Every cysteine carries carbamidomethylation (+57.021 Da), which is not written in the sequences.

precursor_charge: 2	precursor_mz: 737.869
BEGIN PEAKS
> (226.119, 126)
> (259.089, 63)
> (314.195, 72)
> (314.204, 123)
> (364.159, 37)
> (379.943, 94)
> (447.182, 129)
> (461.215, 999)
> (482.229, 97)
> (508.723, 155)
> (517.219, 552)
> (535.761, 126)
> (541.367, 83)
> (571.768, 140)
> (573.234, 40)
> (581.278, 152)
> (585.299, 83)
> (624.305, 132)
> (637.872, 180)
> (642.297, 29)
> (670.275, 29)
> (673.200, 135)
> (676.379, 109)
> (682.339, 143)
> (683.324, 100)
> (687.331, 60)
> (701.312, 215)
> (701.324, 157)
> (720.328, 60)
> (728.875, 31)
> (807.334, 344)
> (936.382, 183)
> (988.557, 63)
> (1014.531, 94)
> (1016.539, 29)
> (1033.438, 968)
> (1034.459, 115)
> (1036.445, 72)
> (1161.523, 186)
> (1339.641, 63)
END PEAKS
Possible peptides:
* TVIKPESCVPCGK (99%)
PTMs: only the fixed ones
Calculated mass: 1473.7320 Da
Share of listed intensity explained: 58%
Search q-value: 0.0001
Stretches of unproven order: V2-I3, C8-V9, C11-K13
Identified fragments:
- 364.159: y_3 +CGK
- 461.215: y_4 +P
- 720.328: y_6 +CV
- 807.334: y_7 +S
- 936.382: y_8 +E
- 1033.438: y_9 +P
- 517.219: y_9^2
- 1161.523: y_10 +K
- 581.278: y_10^2
- 687.331: y_12^2 +VI
- 314.204: b_3 +TVI
- 1014.531: b_9
- 728.875: prec-H2O^2
- 670.275: internal PESCVP

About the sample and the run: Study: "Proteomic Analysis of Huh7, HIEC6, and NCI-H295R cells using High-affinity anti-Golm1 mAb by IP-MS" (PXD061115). The specimen is from Homo sapiens. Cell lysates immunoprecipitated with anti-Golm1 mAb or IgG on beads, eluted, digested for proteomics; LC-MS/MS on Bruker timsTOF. Sample details: strain: HIEC-6; treatment: anti-Golm1 (GP73) antibody pull-down; extract: immunoprecipitation. For digestion, trypsin was used. Spectra from Bruker Daltonics timsTOF series.